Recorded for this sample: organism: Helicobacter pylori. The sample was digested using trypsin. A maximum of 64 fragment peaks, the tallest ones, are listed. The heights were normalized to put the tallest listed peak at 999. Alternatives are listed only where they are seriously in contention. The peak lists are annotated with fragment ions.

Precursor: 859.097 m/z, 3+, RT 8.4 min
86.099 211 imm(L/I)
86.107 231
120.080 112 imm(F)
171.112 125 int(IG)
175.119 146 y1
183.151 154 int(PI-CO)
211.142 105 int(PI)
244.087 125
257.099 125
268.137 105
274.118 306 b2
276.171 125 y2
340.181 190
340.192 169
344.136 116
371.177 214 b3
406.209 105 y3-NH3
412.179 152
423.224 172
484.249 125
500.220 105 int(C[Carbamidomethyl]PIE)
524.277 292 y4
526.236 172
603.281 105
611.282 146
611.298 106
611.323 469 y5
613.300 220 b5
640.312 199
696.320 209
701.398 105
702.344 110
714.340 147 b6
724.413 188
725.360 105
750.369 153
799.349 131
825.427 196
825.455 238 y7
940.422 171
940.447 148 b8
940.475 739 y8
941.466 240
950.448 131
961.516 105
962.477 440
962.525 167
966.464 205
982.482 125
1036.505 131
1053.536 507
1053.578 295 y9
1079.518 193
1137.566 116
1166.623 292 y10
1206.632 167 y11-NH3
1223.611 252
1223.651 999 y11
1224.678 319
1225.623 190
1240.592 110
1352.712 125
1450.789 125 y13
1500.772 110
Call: IC[Carbamidomethyl]PIETPEGQNIGLIN[Deamidated]TLSTFTR
Est. probability: 50%
Alternatives: IC[Carbamidomethyl]PIETPEGQNIGLLN[Deamidated]TLSTFTR 50%
The I/L forms fit the peaks equally well.
Measured neutral mass: 2574.269 Da